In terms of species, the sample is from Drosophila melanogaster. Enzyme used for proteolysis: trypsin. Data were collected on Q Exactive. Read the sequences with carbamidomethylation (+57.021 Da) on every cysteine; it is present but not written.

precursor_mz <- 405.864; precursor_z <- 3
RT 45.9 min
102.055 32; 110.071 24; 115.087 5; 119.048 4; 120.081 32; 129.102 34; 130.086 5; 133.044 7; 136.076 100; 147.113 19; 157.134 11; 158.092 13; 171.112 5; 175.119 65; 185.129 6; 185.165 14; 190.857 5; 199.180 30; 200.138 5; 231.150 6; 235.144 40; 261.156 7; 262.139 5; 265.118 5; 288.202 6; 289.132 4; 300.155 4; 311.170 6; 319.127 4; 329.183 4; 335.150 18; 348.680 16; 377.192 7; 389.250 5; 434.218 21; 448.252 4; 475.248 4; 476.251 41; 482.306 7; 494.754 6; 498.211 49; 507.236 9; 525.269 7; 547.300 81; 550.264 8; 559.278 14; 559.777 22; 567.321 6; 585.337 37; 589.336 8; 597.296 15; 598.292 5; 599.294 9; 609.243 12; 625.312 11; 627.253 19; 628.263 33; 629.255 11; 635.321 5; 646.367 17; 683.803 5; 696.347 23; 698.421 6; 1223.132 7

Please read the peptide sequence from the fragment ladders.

Charge 3+ and m/z 405.864 put the neutral mass of the precursor at 1214.570 Da.

y ions, from the C-terminus, starting at water plus a proton (19.018):
y1 175.119: +156.101 = R
y2 335.150: +160.031 = C(+57.02)
y3 498.211: +163.061 = Y
y4 627.253: +129.042 = E
Step from the final y ion to the whole peptide (MH+): 588.32 = an unread stretch

Reading the b ions from the N-terminus, with a proton (1.007) as the start:
b2 200.138: +199.131 = a gap that could be A + K
b3 329.183: +129.045 = E
b4 476.251: +147.068 = F
b5 589.336: +113.085 = L/I

Putting the steps together: (199.131 Da)EFLEYCR. This is not a full sequence. Read L as L or I.

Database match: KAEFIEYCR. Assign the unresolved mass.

199.131 Da is KA, whose residues add up to 199.132.
Its calculated mass is 1214.575 Da, and the precursor gives 1214.570.

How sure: 0.99
Annotation: imm. E (102.055), imm. F (120.081), imm. C(cam) (133.044), imm. Y (136.076), y1-NH3 (158.092), y1 (175.119), b2 (200.138), b3-H2O (311.170), b3 (329.183), y2 (335.150), b4 (476.251), y3 (498.211), b5 (589.336), y4-H2O (609.243), y4 (627.253)